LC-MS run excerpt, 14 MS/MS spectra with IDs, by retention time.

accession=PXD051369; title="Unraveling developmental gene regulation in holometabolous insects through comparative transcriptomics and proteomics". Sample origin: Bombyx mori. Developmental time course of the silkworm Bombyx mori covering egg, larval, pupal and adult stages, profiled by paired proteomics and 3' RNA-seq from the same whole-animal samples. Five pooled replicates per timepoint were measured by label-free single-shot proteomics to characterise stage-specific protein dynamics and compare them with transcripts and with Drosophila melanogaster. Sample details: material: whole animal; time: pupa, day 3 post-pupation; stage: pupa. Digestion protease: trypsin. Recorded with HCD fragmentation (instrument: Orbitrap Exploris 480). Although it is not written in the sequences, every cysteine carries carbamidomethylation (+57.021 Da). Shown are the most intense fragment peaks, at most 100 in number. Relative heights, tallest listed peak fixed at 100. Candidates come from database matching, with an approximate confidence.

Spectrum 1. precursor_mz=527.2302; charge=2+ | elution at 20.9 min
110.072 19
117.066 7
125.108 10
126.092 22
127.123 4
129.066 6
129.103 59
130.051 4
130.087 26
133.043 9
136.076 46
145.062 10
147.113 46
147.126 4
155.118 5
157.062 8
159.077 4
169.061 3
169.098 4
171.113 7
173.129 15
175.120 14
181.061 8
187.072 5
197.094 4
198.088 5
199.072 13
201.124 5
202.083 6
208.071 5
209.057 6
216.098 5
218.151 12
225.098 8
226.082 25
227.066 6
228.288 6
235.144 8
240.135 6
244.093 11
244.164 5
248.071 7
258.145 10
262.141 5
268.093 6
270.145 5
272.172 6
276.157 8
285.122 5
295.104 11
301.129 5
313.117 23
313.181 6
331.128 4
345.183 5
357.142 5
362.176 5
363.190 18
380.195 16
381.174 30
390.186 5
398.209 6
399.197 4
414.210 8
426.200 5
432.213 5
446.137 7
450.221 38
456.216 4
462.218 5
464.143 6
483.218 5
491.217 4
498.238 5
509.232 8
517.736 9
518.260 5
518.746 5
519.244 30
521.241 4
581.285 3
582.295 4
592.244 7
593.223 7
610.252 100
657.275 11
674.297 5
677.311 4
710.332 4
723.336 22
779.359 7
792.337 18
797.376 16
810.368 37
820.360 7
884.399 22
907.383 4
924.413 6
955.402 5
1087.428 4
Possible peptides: {"ENSICSSEK": "99%"}
Chemical formula: C40H68N12O19S
Calculated mass: 1052.4444 Da
Share of listed intensity explained: 44%
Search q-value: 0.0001
Source protein: Dumpy (692894, A0A8R2QU45)
Organism: Bombyx mori
Order not shown by the fragments: none
Peaks accounted for: 129.103 (y1-H2O), 130.087 (y1-NH3), 133.043 (imm(C(cam))), 147.113 (y1), 216.098 (a2), 226.082 (b2-H2O), 227.066 (b2-NH3), 244.093 (b2), 258.145 (y2-H2O), 276.157 (y2), 313.117 (b3-H2O), 331.128 (b3), 362.176 (y6(2+)), 363.190 (y3), 426.200 (b4-H2O), 432.213 (y4-H2O), 450.221 (y4), 464.143 (CSSE internal), 592.244 (y5-H2O), 593.223 (y5-NH3), 610.252 (y5), 723.336 (y6), 810.368 (y7), 907.383 (y8-NH3), 924.413 (y8)

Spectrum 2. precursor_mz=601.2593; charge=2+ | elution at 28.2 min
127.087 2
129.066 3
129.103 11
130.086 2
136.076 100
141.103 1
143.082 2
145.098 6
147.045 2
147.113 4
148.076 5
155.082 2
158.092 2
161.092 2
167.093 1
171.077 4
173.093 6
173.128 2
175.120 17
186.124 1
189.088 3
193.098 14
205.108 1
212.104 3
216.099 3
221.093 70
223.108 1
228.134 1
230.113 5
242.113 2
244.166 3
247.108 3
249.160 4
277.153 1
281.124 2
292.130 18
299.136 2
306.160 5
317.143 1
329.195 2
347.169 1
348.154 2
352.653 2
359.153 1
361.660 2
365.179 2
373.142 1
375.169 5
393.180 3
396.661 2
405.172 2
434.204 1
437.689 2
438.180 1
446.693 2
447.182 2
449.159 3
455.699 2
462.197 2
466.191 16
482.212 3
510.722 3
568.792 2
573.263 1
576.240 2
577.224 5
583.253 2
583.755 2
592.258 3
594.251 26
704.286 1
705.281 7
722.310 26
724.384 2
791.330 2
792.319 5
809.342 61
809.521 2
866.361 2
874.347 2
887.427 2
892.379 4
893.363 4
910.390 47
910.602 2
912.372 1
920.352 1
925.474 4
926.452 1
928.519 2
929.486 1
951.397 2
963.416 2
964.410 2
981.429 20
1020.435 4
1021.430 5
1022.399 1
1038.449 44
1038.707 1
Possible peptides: {"YGATSQQCMR": "99%"}
Chemical formula: C47H76N16O17S2
Calculated mass: 1200.5016 Da
Share of listed intensity explained: 84%
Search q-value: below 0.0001
Order not shown by the fragments: none
Peaks accounted for: 129.066 (GA internal), 136.076 (imm(Y)), 145.098 (AT-CO internal), 155.082 (AT-H2O internal), 158.092 (y1-NH3), 161.092 (TS-CO internal), 171.077 (TS-H2O internal), 173.093 (AT internal), 175.120 (y1), 189.088 (TS internal), 193.098 (a2), 212.104 (GAT-H2O internal), 216.099 (SQ internal), 221.093 (b2), 230.113 (GAT internal), 292.130 (b3), 306.160 (y2), 361.660 (y5(2+)), 375.169 (b4-H2O), 393.180 (b4), 396.661 (y6-NH3(2+)), 405.172 (y6(2+)), 446.693 (y7-H2O(2+)), 447.182 (y7-NH3(2+)), 455.699 (y7(2+)), 462.197 (b5-H2O), 466.191 (y3), 482.212 (y8-H2O(2+)), 510.722 (y9-H2O(2+)), 576.240 (y4-H2O), 577.224 (y4-NH3), 592.258 (parent-H2O(2+)), 594.251 (y4), 705.281 (y5-NH3), 722.310 (y5), 791.330 (y6-H2O), 792.319 (y6-NH3), 809.342 (y6), 892.379 (y7-H2O), 893.363 (y7-NH3), 910.390 (y7), 963.416 (y8-H2O), 981.429 (y8), 1020.435 (y9-H2O), 1021.430 (y9-NH3), 1038.449 (y9)

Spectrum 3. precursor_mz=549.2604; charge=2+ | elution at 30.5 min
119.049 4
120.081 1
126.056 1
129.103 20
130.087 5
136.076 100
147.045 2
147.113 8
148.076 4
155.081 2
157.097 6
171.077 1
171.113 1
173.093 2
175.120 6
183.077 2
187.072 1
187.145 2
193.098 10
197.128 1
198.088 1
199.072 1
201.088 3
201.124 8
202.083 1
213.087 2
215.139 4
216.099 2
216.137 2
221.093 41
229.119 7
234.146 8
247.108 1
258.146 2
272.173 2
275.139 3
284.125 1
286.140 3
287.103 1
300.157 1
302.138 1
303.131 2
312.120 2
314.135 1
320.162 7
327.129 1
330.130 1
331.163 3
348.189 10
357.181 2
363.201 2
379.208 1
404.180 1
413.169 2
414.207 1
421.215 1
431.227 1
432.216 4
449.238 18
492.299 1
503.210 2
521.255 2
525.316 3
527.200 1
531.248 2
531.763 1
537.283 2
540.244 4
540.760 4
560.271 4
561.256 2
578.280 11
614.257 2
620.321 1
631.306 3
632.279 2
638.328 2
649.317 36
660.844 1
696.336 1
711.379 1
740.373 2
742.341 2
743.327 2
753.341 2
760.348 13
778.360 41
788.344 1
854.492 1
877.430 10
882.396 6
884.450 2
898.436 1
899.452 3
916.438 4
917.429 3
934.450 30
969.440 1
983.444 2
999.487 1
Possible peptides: {"YGVEAETNSK": "99%"}
Chemical formula: C46H72N12O19
Calculated mass: 1096.5037 Da
Share of listed intensity explained: 78%
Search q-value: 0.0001
Order not shown by the fragments: none
Peaks accounted for: 129.103 (y1-H2O), 130.087 (y1-NH3), 136.076 (imm(Y)), 147.113 (y1), 157.097 (GV internal), 173.093 (EA-CO internal), 183.077 (EA-H2O internal), 193.098 (a2), 198.088 (TN-H2O internal), 201.088 (EA internal), 201.124 (VE-CO internal), 202.083 (NS internal), 216.099 (TN internal), 216.137 (y2-H2O), 221.093 (b2), 229.119 (VE internal), 234.146 (y2), 284.125 (AET-H2O internal), 286.140 (GVE internal), 300.157 (VEA internal), 302.138 (AET internal), 303.131 (TNS internal), 312.120 (EAE-H2O internal), 320.162 (b3), 330.130 (EAE internal), 331.163 (y3-NH3), 348.189 (y3), 431.227 (y4-H2O), 449.238 (y4), 560.271 (y5-H2O), 561.256 (y5-NH3), 578.280 (y5), 631.306 (y6-H2O), 649.317 (y6), 760.348 (y7-H2O), 778.360 (y7), 877.430 (y8), 916.438 (y9-H2O), 917.429 (y9-NH3), 934.450 (y9)

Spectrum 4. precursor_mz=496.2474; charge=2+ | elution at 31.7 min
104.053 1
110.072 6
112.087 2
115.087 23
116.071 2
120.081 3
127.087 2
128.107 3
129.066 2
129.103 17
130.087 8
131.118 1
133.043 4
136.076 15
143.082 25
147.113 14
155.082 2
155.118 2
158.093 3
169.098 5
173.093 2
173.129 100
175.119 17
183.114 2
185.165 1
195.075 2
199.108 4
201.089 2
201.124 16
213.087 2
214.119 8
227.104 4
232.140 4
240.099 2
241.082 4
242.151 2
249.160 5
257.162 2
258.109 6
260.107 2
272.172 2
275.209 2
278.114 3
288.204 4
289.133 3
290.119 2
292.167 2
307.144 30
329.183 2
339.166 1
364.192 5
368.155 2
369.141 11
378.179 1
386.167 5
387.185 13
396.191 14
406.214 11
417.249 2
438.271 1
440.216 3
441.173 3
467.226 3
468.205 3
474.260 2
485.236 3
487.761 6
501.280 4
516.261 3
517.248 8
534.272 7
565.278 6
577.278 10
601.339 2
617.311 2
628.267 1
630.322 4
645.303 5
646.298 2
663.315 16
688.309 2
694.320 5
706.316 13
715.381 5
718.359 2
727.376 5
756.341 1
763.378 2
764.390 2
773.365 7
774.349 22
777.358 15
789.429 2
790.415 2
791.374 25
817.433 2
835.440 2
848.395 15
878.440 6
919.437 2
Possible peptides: {"SLQEQVCK": "99%"}
Chemical formula: C40H70N12O15S
Calculated mass: 990.4804 Da
Share of listed intensity explained: 53%
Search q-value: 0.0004
Order not shown by the fragments: S1-L2
Peaks accounted for: 129.103 (y1-H2O), 130.087 (y1-NH3), 133.043 (imm(C(cam))), 147.113 (y1), 173.129 (a2), 183.114 (b2-H2O), 201.124 (b2), 240.099 (QE-H2O internal), 242.151 (LQ internal), 258.109 (QE internal), 260.107 (VC internal), 289.133 (y2-H2O), 290.119 (y2-NH3), 307.144 (y2), 329.183 (b3), 368.155 (QEQ-H2O internal), 386.167 (QEQ internal), 387.185 (y6-H2O(2+)), 396.191 (y6(2+)), 406.214 (y3), 440.216 (b4-H2O), 485.236 (QEQV internal), 516.261 (y4-H2O), 517.248 (y4-NH3), 534.272 (y4), 645.303 (y5-H2O), 663.315 (y5), 773.365 (y6-H2O), 774.349 (y6-NH3), 791.374 (y6)
Another precursor seems to contribute: AAAAECELR (2+), giving 143.082 (b2), 175.119 (y1), 214.119 (b3), 288.204 (y2), 417.249 (y3), 577.278 (y4), 777.358 (y6), 848.395 (y7), 919.437 (y8)

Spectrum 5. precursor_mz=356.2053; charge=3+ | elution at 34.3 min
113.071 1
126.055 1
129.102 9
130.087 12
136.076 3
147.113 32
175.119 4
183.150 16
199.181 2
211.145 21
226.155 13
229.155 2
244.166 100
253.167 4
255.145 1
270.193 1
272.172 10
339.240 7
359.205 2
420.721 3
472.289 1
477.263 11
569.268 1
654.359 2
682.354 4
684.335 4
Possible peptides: {"LLRPGEEPR": "90%"}
Chemical formula: C46H79N15O14
Calculated mass: 1065.5931 Da
Share of listed intensity explained: 14%
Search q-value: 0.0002
Source protein: Progesterone membrane binding protein (692962, Q2F5N3)
Organism: Bombyx mori
Order not shown by the fragments: P4-E7
Peaks accounted for: 175.119 (y1), 199.181 (a2), 255.145 (y2-NH3), 272.172 (y2), 420.721 (y7(2+)), 477.263 (y8(2+)), 569.268 (y5-H2O), 684.335 (y6)

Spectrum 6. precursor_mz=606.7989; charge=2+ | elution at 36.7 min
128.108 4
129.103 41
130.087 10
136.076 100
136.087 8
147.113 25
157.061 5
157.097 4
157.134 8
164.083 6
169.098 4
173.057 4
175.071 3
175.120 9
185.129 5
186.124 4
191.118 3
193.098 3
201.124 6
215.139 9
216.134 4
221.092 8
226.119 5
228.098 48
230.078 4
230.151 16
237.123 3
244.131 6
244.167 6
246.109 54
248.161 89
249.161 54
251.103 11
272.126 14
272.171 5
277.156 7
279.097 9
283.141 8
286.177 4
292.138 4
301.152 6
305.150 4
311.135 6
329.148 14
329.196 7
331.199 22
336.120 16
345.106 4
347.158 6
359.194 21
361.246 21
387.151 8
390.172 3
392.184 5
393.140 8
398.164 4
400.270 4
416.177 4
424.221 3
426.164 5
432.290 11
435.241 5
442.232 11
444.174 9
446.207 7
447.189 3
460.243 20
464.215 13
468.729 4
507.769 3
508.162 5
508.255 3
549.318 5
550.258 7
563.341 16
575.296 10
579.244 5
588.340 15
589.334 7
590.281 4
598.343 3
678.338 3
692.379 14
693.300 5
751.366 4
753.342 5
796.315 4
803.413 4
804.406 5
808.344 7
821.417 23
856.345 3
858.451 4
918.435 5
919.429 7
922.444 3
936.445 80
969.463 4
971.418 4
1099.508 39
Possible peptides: {"IYDEEYRPK": "99%"}
Chemical formula: C55H81N13O18
Calculated mass: 1211.5823 Da
Share of listed intensity explained: 37%
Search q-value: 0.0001
Order not shown by the fragments: E5-Y6
Peaks accounted for: 129.103 (y1-H2O), 130.087 (y1-NH3), 136.076 (imm(Y)), 147.113 (y1), 244.167 (y2), 249.161 (a2), 277.156 (b2), 392.184 (b3), 400.270 (y3), 468.729 (y7(2+)), 550.258 (y8(2+)), 692.379 (y5), 803.413 (y6-H2O), 821.417 (y6), 918.435 (y7-H2O), 919.429 (y7-NH3), 936.445 (y7), 1099.508 (y8)

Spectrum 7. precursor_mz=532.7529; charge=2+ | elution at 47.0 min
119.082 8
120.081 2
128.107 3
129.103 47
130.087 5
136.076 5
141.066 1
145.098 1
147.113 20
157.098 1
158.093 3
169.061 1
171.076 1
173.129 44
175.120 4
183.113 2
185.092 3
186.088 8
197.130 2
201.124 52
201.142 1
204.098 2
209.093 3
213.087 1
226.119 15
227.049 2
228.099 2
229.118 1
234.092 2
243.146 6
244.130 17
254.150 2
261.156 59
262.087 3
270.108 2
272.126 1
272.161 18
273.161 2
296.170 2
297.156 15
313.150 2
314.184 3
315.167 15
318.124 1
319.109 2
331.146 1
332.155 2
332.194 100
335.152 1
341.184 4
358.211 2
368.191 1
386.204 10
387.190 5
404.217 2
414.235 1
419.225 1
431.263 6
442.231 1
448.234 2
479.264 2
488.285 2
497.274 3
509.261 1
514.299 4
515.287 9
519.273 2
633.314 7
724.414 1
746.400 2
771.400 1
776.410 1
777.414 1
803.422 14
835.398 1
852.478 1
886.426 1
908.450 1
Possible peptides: {"TCGLNAICR": "90%"}
Chemical formula: C41H73N15O14S2
Calculated mass: 1063.4903 Da
Share of listed intensity explained: 7%
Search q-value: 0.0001
Source protein: Dumpy (692894, A0A8R2QU45)
Organism: Bombyx mori
Order not shown by the fragments: T1-C2
Peaks accounted for: 158.093 (y1-NH3), 175.120 (y1), 234.092 (a2), 262.087 (b2), 318.124 (y2-NH3), 319.109 (b3), 335.152 (y2), 448.234 (y3), 519.273 (y4), 633.314 (y5), 746.400 (y6), 803.422 (y7)

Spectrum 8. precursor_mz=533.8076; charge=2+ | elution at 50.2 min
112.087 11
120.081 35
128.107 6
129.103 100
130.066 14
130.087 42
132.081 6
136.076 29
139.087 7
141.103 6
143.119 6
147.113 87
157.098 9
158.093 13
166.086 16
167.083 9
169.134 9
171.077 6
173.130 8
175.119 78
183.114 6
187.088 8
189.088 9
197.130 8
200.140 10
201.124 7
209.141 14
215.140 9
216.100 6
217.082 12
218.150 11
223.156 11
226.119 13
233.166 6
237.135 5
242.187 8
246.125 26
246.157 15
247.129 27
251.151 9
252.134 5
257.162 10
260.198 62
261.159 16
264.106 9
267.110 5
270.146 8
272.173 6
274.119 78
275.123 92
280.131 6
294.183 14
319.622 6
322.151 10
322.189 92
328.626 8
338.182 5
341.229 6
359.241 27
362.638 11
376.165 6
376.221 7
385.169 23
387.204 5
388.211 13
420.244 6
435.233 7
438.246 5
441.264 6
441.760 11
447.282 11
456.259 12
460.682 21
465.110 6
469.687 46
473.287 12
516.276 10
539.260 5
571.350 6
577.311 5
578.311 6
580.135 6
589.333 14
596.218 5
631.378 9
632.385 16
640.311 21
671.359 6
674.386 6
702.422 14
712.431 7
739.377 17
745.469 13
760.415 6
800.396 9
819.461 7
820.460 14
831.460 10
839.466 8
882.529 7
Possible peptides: {"NLHILTEAR": "90%"}
Chemical formula: C46H79N15O14
Calculated mass: 1065.5931 Da
Share of listed intensity explained: 10%
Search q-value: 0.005
Source protein: Glucose-methanol-choline oxidoreductase N-terminal domain-containing protein (A0A8R1WIU0)
Organism: Bombyx mori
Order not shown by the fragments: N1-L2, L5-E7
Peaks accounted for: 112.087 (imm(R-NH3)), 158.093 (y1-NH3), 175.119 (y1), 200.140 (a2), 246.157 (y2), 420.244 (y7(2+)), 589.333 (y5), 702.422 (y6), 839.466 (y7)

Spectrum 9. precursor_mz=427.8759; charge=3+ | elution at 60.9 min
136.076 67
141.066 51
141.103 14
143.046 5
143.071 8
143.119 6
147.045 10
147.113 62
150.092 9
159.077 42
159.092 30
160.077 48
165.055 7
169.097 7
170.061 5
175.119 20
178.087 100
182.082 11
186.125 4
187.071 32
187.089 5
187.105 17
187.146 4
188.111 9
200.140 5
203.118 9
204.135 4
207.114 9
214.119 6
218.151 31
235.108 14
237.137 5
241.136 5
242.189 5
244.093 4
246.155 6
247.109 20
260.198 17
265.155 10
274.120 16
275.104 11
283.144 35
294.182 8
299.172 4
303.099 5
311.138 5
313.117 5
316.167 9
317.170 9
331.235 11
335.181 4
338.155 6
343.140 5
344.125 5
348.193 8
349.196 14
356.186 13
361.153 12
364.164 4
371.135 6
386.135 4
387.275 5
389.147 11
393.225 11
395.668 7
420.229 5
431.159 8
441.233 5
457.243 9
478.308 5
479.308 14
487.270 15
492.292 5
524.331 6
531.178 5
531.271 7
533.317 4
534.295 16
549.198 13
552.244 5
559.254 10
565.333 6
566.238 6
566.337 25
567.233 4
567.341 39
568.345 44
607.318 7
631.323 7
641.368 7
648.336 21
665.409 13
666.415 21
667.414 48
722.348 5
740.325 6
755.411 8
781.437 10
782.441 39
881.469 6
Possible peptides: {"HVHWDDVFAR": "90%"}
Chemical formula: C59H80N18O15
Calculated mass: 1280.6051 Da
Share of listed intensity explained: 8%
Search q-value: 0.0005
Order not shown by the fragments: H1-V2, H3-W4
Peaks accounted for: 159.092 (imm(W)), 175.119 (y1), 237.137 (b2), 246.155 (y2), 338.155 (b5(2+)), 356.186 (b3-H2O), 393.225 (y3), 395.668 (b6(2+)), 492.292 (y4), 607.318 (y5), 722.348 (y6)

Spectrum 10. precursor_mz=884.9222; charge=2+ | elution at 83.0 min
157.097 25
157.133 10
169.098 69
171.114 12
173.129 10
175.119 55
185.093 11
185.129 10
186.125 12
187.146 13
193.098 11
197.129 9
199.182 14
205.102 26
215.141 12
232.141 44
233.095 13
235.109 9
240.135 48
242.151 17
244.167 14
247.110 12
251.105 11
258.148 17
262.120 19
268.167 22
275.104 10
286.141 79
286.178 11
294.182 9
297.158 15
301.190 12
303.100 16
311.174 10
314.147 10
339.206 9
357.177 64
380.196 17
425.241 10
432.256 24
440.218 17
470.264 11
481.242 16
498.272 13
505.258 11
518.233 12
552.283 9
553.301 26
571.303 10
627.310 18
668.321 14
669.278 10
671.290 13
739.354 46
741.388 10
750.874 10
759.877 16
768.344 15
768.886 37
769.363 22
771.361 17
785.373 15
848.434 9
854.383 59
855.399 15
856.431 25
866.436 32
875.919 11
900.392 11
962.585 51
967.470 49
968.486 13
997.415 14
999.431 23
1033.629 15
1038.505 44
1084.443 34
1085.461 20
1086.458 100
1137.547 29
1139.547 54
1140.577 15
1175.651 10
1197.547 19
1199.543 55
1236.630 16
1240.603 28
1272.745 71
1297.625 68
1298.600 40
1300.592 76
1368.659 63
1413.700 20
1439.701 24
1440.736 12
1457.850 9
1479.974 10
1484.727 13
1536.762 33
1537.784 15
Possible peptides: {"TMPAAGTTAIDAYMAQR": "99%"}
Chemical formula: C74H121N21O25S2
Calculated mass: 1767.8284 Da
Share of listed intensity explained: 31%
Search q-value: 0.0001
Order not shown by the fragments: T1-M2, M14-Q16
Peaks accounted for: 175.119 (y1), 205.102 (a2), 233.095 (b2), 240.135 (PAA internal), 268.167 (TAI-H2O internal), 286.178 (TAI internal), 297.158 (PAAG internal), 505.258 (y4), 668.321 (y5), 739.354 (y6), 759.877 (y15-H2O(2+)), 768.886 (y15(2+)), 854.383 (y7), 875.919 (parent-H2O(2+)), 967.470 (y8), 1038.505 (y9), 1139.547 (y10), 1240.603 (y11), 1297.625 (y12), 1368.659 (y13), 1439.701 (y14), 1536.762 (y15)

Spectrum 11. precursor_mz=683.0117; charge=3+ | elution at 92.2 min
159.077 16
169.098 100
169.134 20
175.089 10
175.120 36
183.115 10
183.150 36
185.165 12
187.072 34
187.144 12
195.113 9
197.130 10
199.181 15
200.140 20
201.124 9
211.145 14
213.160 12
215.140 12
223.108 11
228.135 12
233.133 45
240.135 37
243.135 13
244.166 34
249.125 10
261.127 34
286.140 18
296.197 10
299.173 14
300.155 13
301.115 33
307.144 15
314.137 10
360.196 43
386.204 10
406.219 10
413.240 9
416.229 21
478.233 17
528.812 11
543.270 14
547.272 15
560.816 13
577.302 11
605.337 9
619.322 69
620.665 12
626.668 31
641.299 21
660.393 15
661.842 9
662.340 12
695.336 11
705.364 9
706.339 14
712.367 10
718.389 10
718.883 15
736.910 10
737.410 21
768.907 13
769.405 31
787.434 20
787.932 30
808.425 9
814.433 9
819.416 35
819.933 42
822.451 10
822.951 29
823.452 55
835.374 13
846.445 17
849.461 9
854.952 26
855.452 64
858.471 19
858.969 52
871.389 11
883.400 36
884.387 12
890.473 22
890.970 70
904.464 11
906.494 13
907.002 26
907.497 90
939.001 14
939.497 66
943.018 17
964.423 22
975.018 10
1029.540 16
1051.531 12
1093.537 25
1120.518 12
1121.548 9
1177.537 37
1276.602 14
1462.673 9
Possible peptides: {"GENIQGLIEPINQYSM[+15.9949]PK": "90%"}
Chemical formula: C89H143N23O30S
Calculated mass: 2046.0092 Da
Share of listed intensity explained: 13%
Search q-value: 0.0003
Order not shown by the fragments: G1-E2, I4-L7, I8-E9, P10-I11, N12-Q13, S15-M16, P17-K18
Peaks accounted for: 159.077 (a2), 187.072 (b2), 244.166 (y2), 301.115 (b3), 478.233 (y4), 547.272 (y9(2+)), 577.302 (y5-CH4SO), 641.299 (y5), 695.336 (b7-NH3), 712.367 (b7), 808.425 (b8-NH3), 883.400 (y7), 1029.540 (y9-CH4SO), 1093.537 (y9)

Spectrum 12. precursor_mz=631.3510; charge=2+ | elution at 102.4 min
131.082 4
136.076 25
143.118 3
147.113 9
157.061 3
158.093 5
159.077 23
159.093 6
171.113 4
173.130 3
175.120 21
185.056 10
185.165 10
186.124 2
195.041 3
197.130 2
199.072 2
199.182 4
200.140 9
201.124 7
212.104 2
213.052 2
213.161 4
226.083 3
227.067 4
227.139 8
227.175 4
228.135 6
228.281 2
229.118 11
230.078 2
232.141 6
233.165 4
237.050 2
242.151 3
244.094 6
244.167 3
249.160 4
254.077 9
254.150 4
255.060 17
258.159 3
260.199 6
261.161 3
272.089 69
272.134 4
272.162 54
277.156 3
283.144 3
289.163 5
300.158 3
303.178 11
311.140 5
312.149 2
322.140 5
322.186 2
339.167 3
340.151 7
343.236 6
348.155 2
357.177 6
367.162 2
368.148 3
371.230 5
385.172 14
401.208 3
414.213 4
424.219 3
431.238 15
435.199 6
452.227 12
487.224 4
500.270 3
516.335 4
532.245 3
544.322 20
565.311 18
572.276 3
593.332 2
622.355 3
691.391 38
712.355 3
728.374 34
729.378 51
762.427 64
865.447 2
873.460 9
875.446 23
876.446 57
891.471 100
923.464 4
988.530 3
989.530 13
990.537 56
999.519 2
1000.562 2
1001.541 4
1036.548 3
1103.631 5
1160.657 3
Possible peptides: {"TGLVEAFLQAGR": "99%"}
Chemical formula: C56H92N16O17
Calculated mass: 1260.6826 Da
Share of listed intensity explained: 48%
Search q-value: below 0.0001
Source protein: Glucose-methanol-choline oxidoreductase N-terminal domain-containing protein (A0A8R1WIU0)
Organism: Bombyx mori
Order not shown by the fragments: none
Peaks accounted for: 131.082 (a2), 143.118 (GL-CO internal), 158.093 (y1-NH3), 159.077 (b2), 171.113 (GL internal), 175.120 (y1), 185.165 (LV-CO internal), 201.124 (VE-CO internal), 213.161 (LV internal), 229.118 (VE internal), 232.141 (y2), 233.165 (FL-CO internal), 242.151 (LQ internal), 244.167 (a3), 254.150 (b3-H2O), 261.161 (FL internal), 272.162 (b3), 300.158 (VEA internal), 303.178 (y3), 343.236 (a4), 348.155 (EAF internal), 371.230 (b4), 414.213 (y4-NH3), 431.238 (y4), 500.270 (b5), 544.322 (y5), 691.391 (y6), 762.427 (y7), 873.460 (y8-H2O), 891.471 (y8), 990.537 (y9), 1103.631 (y10), 1160.657 (y11)

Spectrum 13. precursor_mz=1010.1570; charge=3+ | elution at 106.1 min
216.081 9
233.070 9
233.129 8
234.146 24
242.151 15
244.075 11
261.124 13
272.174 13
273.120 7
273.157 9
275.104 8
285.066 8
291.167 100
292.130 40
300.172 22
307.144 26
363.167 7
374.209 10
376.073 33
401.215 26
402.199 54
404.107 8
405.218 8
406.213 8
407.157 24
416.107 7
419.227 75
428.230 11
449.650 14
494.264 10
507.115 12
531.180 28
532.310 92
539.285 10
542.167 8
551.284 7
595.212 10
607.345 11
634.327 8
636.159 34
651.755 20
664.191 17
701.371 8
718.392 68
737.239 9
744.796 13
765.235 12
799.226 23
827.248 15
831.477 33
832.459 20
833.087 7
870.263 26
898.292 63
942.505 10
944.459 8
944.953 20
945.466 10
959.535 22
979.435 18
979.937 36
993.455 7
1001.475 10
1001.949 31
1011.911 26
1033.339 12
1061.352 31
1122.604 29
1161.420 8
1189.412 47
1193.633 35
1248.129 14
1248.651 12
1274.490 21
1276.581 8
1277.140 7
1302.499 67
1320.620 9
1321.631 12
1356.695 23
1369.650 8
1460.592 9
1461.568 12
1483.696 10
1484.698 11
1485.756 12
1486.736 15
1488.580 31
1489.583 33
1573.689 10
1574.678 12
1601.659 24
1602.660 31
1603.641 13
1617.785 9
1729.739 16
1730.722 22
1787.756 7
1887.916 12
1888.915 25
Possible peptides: {"YQDAGPPEAVIPLGHYGWTVQDDLVCK": "90%"}
Chemical formula: C137H202N34O42S
Calculated mass: 3027.4437 Da
Share of listed intensity explained: 10%
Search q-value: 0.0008
Source protein: H/ACA ribonucleoprotein complex subunit (A0A8R1WIT4)
Organism: Bombyx mori
Order not shown by the fragments: Y1-Q2, A4-I11, P12-H15, G17-D22, D23-L24, C26-K27
Peaks accounted for: 275.104 (b2-NH3), 292.130 (b2), 307.144 (y2), 406.213 (y3), 407.157 (b3), 634.327 (y5), 944.459 (y16(2+)), 1320.620 (y11), 1321.631 (y11 13C), 1483.696 (y12), 1484.698 (y12 13C), 1887.916 (y16), 1888.915 (y16 13C)

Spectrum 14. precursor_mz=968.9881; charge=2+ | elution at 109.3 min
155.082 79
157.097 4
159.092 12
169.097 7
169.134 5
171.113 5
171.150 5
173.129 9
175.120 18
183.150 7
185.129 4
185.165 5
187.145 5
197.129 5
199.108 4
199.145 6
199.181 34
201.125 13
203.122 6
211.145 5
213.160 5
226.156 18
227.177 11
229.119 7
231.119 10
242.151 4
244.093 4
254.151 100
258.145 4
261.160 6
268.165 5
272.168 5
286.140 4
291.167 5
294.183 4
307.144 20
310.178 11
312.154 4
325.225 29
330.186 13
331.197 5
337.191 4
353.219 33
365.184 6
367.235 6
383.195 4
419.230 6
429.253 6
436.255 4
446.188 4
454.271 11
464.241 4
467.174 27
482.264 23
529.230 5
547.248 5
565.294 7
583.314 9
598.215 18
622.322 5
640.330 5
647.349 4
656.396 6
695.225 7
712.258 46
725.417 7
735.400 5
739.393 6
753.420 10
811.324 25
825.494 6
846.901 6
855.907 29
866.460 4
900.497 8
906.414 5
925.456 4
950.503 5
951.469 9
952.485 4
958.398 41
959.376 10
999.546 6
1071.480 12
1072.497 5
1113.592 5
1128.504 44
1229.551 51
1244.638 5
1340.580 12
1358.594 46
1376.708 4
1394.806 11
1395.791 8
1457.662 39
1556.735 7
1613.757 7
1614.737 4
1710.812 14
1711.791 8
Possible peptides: {"LIPGVVETGLFVNMCCK": "99%"}
Chemical formula: C85H141N21O24S3
Calculated mass: 1935.9620 Da
Share of listed intensity explained: 66%
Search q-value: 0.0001
Source protein: ribose-5-phosphate isomerase (110384695, A0A8R2AI06)
Organism: Bombyx mori
Order not shown by the fragments: C16-K17
Peaks accounted for: 155.082 (PG internal), 157.097 (GV internal), 171.113 (GL internal), 171.150 (VV-CO internal), 183.150 (IP-CO internal), 199.145 (VV internal), 199.181 (a2), 201.125 (VE-CO internal), 211.145 (IP internal), 227.177 (b2), 229.119 (VE internal), 254.151 (PGV internal), 261.160 (LF internal), 268.165 (IPG internal), 307.144 (y2), 353.219 (PGVV internal), 367.235 (IPGV internal), 419.230 (TGLF internal), 467.174 (y3), 482.264 (PGVVE internal), 583.314 (PGVVET internal), 598.215 (y4), 695.225 (y5-NH3), 712.258 (y5), 811.324 (y6), 846.901 (y15-H2O(2+)), 855.907 (y15(2+)), 958.398 (y7), 1071.480 (y8), 1128.504 (y9), 1229.551 (y10), 1340.580 (y11-H2O), 1358.594 (y11), 1457.662 (y12), 1556.735 (y13), 1613.757 (y14), 1710.812 (y15)